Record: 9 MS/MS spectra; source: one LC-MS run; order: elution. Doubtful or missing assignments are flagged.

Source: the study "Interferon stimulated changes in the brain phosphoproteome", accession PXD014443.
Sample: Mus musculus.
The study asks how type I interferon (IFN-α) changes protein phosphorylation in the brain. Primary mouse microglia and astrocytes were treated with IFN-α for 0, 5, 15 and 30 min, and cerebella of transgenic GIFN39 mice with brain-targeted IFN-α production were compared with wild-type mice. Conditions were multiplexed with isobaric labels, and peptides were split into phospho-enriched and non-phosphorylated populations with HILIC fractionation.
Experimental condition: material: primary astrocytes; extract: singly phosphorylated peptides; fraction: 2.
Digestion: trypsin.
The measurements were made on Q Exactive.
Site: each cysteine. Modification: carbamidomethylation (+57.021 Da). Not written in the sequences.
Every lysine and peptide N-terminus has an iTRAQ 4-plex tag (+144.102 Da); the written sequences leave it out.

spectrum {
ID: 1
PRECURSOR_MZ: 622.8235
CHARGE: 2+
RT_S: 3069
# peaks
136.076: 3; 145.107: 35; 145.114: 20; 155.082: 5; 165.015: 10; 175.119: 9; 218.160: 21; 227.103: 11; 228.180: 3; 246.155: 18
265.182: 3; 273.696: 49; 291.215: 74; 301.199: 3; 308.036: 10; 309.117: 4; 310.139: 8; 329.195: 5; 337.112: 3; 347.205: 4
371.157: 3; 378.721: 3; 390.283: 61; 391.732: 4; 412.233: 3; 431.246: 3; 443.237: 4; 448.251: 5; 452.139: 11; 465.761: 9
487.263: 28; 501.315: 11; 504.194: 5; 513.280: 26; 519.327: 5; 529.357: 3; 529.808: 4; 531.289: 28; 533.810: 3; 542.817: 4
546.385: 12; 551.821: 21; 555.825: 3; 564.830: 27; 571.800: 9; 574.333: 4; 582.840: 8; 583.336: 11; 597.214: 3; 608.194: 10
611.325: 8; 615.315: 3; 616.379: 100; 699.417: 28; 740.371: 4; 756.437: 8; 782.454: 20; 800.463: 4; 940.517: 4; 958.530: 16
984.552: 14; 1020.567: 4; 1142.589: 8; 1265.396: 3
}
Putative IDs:
* TTTT[Phospho]PEVK (confidence 0.99)
Chemical formula: C45[13C]6H90N11[15N]2O20P; Residues the ladder does not order: none
Peak annotations: y1 at 291.215; y2 at 390.283; y3 at 519.327; y4 at 616.379; b1 at 246.155; b2 at 347.205; b3 at 448.251; y3-H2O at 501.315; y5-H3PO4 at 699.417; y6-H3PO4 at 800.463; b2-H2O at 329.195; b4-H3PO4 at 531.289; a1 at 218.160; int PE at 227.103

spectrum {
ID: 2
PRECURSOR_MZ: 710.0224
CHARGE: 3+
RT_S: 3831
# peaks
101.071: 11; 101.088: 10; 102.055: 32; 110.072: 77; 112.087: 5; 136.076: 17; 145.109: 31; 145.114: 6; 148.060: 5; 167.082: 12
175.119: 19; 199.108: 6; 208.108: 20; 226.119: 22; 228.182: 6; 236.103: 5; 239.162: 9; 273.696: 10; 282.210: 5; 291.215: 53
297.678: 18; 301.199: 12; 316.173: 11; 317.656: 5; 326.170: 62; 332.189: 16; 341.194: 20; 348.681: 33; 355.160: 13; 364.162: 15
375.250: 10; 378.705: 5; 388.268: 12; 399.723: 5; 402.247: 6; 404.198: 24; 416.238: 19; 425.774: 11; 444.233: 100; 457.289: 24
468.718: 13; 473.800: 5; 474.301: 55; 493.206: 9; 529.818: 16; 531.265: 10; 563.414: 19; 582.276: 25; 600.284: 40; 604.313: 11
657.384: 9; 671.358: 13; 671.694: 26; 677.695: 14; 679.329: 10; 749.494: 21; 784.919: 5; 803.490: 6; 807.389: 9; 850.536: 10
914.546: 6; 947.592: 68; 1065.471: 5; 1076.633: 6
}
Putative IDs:
* GGGQSS[Phospho]PQEEPTWKK (confidence 0.98)
Chemical formula: C81[13C]9H143N23[15N]3O31P; Residues the ladder does not order: G1-G3, S6-E9
Peak annotations: y1 at 291.215; y2 at 563.414; y2++ at 282.210; y3 at 749.494; y3++ at 375.250; y4 at 850.536; y4++ at 425.774; y5 at 947.592; y5++ at 474.301; y6 at 1076.633; b3 at 316.173; b4 at 444.233; b5 at 531.265; y2-NH3++ at 273.696; y6-H2O++ at 529.818; b6-H3PO4 at 600.284; a4 at 416.238; int PQE at 355.160; int PTWK at 657.384; immonium Q at 101.071; immonium E at 102.055; whole tag at 145.109

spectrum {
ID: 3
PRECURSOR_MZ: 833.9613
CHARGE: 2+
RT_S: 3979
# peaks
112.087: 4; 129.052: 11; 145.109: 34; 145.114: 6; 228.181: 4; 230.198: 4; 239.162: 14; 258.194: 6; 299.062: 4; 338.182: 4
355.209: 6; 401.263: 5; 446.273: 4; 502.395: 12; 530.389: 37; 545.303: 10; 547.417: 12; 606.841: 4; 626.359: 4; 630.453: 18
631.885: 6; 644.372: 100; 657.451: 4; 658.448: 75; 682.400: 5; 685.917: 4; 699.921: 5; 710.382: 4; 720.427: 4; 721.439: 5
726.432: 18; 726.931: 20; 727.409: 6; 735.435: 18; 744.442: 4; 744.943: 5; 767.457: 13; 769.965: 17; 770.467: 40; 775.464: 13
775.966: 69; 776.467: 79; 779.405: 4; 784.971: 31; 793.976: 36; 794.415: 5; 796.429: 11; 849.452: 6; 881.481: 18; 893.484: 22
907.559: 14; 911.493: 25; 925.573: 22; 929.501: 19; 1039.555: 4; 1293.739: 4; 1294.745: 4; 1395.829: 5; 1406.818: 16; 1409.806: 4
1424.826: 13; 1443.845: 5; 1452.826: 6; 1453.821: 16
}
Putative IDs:
* LKQPST[Phospho]PTRTAV (confidence 0.95)
Chemical formula: C64[13C]6H124N19[15N]2O23P; Residues the ladder does not order: P4-T6, P7-T8, R9-V12
Peak annotations: y4 at 446.273; y6 at 644.372; b1 at 258.194; b2 at 530.389; b3 at 658.448; y6-H2O at 626.359; y7-H3PO4 at 727.409; y9-H3PO4 at 911.493; y10-H3PO4 at 1039.555; b6-H3PO4 at 925.573; b11-H3PO4++ at 726.432; a1 at 230.198; a2 at 502.395; a3 at 630.453; parent-H3PO4++ at 784.971; int PTR at 355.209; immonium R-NH3 at 112.087; whole tag at 145.109; b11-H3PO4++ isotope at 726.931

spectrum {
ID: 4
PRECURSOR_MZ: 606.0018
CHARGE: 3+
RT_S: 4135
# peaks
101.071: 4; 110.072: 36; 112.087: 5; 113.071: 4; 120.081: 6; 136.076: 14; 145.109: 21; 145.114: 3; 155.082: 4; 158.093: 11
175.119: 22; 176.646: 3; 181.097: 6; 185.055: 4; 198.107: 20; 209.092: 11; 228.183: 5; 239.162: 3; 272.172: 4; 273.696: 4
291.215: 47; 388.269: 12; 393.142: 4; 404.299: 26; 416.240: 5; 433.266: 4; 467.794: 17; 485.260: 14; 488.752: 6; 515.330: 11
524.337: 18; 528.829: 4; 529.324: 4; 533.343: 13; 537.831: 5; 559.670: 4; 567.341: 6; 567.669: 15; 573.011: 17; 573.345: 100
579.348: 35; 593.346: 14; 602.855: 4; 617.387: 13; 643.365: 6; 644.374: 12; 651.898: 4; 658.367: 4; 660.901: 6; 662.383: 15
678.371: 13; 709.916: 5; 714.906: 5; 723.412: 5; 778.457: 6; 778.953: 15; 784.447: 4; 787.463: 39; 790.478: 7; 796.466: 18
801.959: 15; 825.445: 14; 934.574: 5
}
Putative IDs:
* RDS[Phospho]SVIKEEIK (confidence 0.90)
* RDSS[Phospho]VIKEEIK (confidence 0.10)
The peaks do not settle the modification site.
Chemical formula: C67[13C]9H135N19[15N]3O26P; Residues the ladder does not order: R1-D2, S4-V5
Peak annotations for the first candidate: y1 at 291.215; y2 at 404.299; y3 at 533.343; y4 at 662.383; y5 at 934.574; y5++ at 467.794; y6++ at 524.337; y8++ at 617.387; b2 at 416.240; y3-H2O at 515.330; y4-H2O at 644.374; y9-H3PO4++ at 651.898; b3-H3PO4 at 485.260; b6-H3PO4 at 784.447; b7-H3PO4++ at 528.829; b8-H3PO4++ at 593.346; parent-H3PO4+++ at 573.345; immonium R-NH3 at 112.087; whole tag at 145.109

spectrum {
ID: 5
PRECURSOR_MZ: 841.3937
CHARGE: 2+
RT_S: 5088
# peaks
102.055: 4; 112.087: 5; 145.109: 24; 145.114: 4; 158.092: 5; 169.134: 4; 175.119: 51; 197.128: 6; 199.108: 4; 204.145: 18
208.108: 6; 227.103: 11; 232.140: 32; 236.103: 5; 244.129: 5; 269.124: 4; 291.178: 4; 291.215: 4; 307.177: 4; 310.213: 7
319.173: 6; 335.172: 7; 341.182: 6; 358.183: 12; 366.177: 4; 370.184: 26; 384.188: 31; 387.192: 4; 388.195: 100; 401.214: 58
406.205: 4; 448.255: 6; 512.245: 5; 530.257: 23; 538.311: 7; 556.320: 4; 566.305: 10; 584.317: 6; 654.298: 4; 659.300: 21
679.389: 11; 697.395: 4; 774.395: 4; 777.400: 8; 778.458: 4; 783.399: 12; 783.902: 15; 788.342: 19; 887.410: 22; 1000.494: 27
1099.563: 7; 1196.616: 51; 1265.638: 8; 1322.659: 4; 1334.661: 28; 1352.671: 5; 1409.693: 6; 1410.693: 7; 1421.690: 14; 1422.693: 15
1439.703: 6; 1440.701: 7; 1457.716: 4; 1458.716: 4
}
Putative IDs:
* SSS[Phospho]PVLVEEEPER (confidence 0.99)
Chemical formula: C65[13C]3H113N17[15N]O29P; Residues the ladder does not order: P11-E12
Peak annotations: y1 at 175.119; y3 at 401.214; y4 at 530.257; y5 at 659.300; y6 at 788.342; y7 at 887.410; y8 at 1000.494; y9 at 1099.563; y10 at 1196.616; b1 at 232.140; b2 at 319.173; y1-NH3 at 158.092; y3-NH3 at 384.188; y4-H2O at 512.245; y11-H3PO4 at 1265.638; y12-H3PO4 at 1352.671; b3-H3PO4 at 388.195; b5-H3PO4 at 584.317; b6-H3PO4 at 697.395; b12-H3PO4 at 1409.693; a1 at 204.145; a2 at 291.178; int PV-CO at 169.134; int PV at 197.128; int EP-CO at 199.108; int EP at 227.103; int PVL at 310.213; immonium E at 102.055; immonium R-NH3 at 112.087; whole tag at 145.109; b12-H3PO4 isotope at 1410.693

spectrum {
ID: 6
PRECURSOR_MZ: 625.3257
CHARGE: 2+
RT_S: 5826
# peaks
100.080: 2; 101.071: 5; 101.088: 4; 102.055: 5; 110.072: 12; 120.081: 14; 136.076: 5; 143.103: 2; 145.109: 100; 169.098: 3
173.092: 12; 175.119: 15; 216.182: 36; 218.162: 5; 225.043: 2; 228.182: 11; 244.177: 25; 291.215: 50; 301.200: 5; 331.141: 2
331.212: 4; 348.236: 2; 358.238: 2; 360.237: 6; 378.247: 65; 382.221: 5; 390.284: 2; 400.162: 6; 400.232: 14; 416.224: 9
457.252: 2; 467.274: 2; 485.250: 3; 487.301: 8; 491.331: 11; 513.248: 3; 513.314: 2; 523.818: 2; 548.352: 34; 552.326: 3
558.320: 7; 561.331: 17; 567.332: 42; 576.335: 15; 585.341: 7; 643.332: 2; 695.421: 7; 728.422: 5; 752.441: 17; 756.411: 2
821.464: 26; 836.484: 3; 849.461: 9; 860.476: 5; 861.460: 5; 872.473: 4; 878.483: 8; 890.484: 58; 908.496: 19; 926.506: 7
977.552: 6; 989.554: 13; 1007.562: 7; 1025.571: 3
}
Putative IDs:
* VSS[Phospho]GFGLSK (confidence 0.99)
Chemical formula: C47[13C]6H89N12[15N]2O18P; Residues the ladder does not order: none
Peak annotations: y1 at 291.215; y2 at 378.247; y3 at 491.331; y4 at 548.352; y5 at 695.421; y6 at 752.441; b1 at 244.177; b2 at 331.212; y2-H2O at 360.237; y7-H3PO4 at 821.464; y8-H3PO4 at 908.496; b3-H3PO4 at 400.232; b4-H3PO4 at 457.252; b8-H3PO4 at 861.460; a1 at 216.182; parent-H3PO4++ at 576.335; immonium F at 120.081; whole tag at 145.109

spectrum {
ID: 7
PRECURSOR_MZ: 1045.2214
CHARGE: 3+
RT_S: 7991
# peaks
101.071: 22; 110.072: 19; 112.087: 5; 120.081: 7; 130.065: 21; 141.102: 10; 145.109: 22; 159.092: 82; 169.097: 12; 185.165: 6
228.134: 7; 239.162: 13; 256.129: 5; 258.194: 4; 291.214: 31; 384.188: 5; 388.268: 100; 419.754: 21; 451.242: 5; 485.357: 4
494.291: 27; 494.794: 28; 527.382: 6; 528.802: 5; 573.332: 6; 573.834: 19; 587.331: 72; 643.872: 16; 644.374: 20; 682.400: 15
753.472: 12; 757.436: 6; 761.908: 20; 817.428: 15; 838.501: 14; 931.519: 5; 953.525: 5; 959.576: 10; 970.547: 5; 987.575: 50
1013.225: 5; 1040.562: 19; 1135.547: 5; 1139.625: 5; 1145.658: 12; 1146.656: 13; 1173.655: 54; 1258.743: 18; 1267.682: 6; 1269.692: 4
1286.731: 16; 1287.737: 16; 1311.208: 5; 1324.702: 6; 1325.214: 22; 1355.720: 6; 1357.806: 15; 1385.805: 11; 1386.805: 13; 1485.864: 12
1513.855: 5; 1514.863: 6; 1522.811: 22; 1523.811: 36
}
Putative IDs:
* LIRPEYAWIVQPASGAVSDRPGAS[Phospho]PK (confidence 0.99)
Chemical formula: C133[13C]6H222N37[15N]2O41P; Residues the ladder does not order: I2-R3, P4-E5, Y6-A7, P12-S24
Peak annotations: y1 at 291.214; y2 at 388.268; b1 at 258.194; b3 at 527.382; b5 at 753.472; b7 at 987.575; b7++ at 494.291; b8 at 1173.655; b8++ at 587.331; b9 at 1286.731; b9++ at 643.872; b10 at 1385.805; b11 at 1513.855; b11++ at 757.436; y6-H3PO4 at 682.400; y7-H3PO4 at 838.501; y7-H3PO4++ at 419.754; y8-H3PO4 at 953.525; y9-H3PO4 at 1040.562; y10-H3PO4 at 1139.625; y12-H3PO4 at 1267.682; y15-H3PO4 at 1522.811; y15-H3PO4++ at 761.908; b7-NH3 at 970.547; b24-H3PO4++ at 1324.702; a7 at 959.576; a8 at 1145.658; a9 at 1258.743; a10 at 1357.806; a11 at 1485.864; int PA-CO at 141.102; int PA at 169.097; int VQ at 228.134; int PAS at 256.129; int QPAS at 384.188; immonium Q at 101.071; immonium R-NH3 at 112.087; immonium W at 159.092; whole tag at 145.109; b7++ isotope at 494.794; b9++ isotope at 644.374; a8 isotope at 1146.656; b9 isotope at 1287.737; b10 isotope at 1386.805; b11 isotope at 1514.863; y15-H3PO4 isotope at 1523.811

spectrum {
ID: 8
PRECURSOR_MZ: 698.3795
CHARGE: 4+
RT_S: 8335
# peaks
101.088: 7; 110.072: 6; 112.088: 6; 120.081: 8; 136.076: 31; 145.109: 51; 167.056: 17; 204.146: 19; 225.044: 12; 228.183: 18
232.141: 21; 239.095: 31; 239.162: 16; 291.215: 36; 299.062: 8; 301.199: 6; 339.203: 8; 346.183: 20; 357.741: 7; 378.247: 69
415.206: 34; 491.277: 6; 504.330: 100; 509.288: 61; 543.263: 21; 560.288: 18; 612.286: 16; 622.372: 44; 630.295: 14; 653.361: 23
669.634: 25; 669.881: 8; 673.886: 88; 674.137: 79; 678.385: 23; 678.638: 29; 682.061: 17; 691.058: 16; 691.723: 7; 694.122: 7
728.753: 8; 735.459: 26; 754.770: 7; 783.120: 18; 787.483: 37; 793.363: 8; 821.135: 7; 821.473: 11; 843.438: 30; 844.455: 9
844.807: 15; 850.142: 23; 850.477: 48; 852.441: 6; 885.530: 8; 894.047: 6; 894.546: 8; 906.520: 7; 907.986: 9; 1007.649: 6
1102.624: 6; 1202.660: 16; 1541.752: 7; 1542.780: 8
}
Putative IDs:
* SNS[Phospho]QSYIGRPIQLDKLLMSK (confidence 0.85)
* SNSQS[Phospho]YIGRPIQLDKLLMSK (confidence 0.10)
The peaks do not settle the modification site.
Chemical formula: C111[13C]9H205N31[15N]3O37PS; Residues the ladder does not order: S3-I7, G8-R9, P10-D14
Peak annotations for the first candidate: y1 at 291.215; y2 at 378.247; y3 at 509.288; y4 at 622.372; y5 at 735.459; y6 at 1007.649; y6++ at 504.330; y11++ at 787.483; y13++ at 894.047; b1 at 232.141; b2 at 346.183; y3-H2O at 491.277; y13-NH3++ at 885.530; b3-H3PO4 at 415.206; b4-H3PO4 at 543.263; b5-H3PO4 at 630.295; b6-H3PO4 at 793.363; b9-H3PO4++ at 560.288; b14-H3PO4++ at 843.438; a1 at 204.146; parent-H3PO4++++ at 673.886; parent-NH3++++ at 694.122; int PIQ at 339.203; immonium R-NH3 at 112.088; immonium Y at 136.076; whole tag at 145.109; parent-H3PO4++++ isotope at 674.137; y13++ isotope at 894.546

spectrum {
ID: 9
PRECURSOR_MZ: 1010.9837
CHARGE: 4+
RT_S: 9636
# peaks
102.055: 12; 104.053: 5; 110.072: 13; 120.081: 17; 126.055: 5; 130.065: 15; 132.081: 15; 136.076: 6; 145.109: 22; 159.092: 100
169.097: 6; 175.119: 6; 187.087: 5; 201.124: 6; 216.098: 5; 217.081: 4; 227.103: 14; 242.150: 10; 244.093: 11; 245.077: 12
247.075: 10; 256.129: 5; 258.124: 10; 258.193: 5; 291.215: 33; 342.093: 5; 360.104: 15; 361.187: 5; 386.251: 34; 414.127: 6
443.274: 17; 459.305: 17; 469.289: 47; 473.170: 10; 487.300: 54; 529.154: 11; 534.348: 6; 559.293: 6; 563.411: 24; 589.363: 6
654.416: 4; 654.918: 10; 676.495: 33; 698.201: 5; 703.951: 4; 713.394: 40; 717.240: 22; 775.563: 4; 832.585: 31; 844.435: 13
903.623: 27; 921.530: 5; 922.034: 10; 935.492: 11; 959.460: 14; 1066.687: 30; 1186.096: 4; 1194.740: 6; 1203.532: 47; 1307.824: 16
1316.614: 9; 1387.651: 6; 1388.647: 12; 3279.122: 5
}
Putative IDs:
* LGATPEMDEDLAWDS[Phospho]DNDSSSSSVLQYAGVLKK (confidence 0.70)
* LGATPEMDEDLAWDSDNDS[Phospho]SSSSVLQYAGVLKK (confidence 0.05)
* LGATPEMDEDLAWDSDNDSS[Phospho]SSSVLQYAGVLKK (confidence 0.05)
* LGATPEMDEDLAWDSDNDSSS[Phospho]SSVLQYAGVLKK (confidence 0.05)
The peaks do not settle the modification site.
Peak annotations for the first candidate: y1 at 291.215; y2 at 563.411; y3 at 676.495; y4 at 775.563; y5 at 832.585; y6 at 903.623; y7 at 1066.687; y8 at 1194.740; y9 at 1307.824; y9++ at 654.416; y10++ at 703.951; y15++ at 921.530; b1 at 258.193; b3 at 386.251; b4 at 487.300; b6 at 713.394; b7 at 844.435; b8 at 959.460; b10 at 1203.532; b11 at 1316.614; b12 at 1387.651; y8-NH3++ at 589.363; b4-H2O at 469.289; a4 at 459.305; int DE-CO at 217.081; int PE at 227.103; int LQ at 242.150; int DE at 245.077; int MD at 247.075; int AW at 258.124; int DED-H2O at 342.093; int DED at 360.104; int PEMD at 473.170; int PEMDED at 717.240; immonium E at 102.055; immonium M at 104.053; immonium Y at 136.076; immonium W at 159.092; whole tag at 145.109; y15++ isotope at 922.034